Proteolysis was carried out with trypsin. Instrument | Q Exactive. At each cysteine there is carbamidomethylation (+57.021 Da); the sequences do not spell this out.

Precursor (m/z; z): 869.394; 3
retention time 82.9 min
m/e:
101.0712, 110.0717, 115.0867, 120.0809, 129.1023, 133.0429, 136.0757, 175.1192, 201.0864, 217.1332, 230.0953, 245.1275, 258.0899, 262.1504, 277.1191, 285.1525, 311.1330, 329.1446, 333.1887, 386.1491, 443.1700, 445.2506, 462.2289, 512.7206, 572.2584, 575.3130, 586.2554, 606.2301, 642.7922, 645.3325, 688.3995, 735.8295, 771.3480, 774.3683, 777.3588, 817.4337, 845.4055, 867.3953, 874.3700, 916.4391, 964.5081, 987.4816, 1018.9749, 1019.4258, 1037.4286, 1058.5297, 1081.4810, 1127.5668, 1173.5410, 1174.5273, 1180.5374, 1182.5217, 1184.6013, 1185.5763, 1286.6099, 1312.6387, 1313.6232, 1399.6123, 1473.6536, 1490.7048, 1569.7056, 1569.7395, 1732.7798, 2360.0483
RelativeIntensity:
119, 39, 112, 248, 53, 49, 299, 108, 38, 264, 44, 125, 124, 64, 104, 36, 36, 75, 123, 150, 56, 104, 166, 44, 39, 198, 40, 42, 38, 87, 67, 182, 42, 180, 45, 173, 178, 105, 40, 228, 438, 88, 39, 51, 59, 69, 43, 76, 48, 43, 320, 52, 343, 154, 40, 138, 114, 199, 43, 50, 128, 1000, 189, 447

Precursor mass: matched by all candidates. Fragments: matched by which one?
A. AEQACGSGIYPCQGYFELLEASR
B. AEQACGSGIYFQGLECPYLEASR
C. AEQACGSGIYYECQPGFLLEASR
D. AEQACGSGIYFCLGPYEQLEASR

A.

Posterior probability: 99%
Interpreted peaks: Imm-Q (101.0712) | Imm-F (120.0809) | Imm-C(cam) (133.0429) | Imm-Y (136.0757) | y1 (175.1192) | b2 (201.0864) | internal PC-CO (230.0953) | y2-NH3 (245.1275) | internal PC (258.0899) | y2 (262.1504) | internal FE (277.1191) | b3-H2O (311.1330) | b3 (329.1446) | y3 (333.1887) | internal PCQ (386.1491) | internal PCQG (443.1700) | y4 (462.2289) | y5 (575.3130) | internal PCQGY (606.2301) | y6 (688.3995) | y7 (817.4337) | b9 (874.3700) | y8 (964.5081) | b10-H2O (1019.4258) | b10 (1037.4286) | y9 (1127.5668) | y10 (1184.6013) | y11 (1312.6387) | y13 (1569.7395) | y14 (1732.7798)
Apparently also in the isolation window: FPPTFEEEHGFIDAAAAEAEAQAR (3+, m/z 868.73): y4 (445.2506) | y6 (645.3325) | y7 (774.3683) | y8 (845.4055) | y9 (916.4391) | y10 (987.4816) | y12 (1173.5410)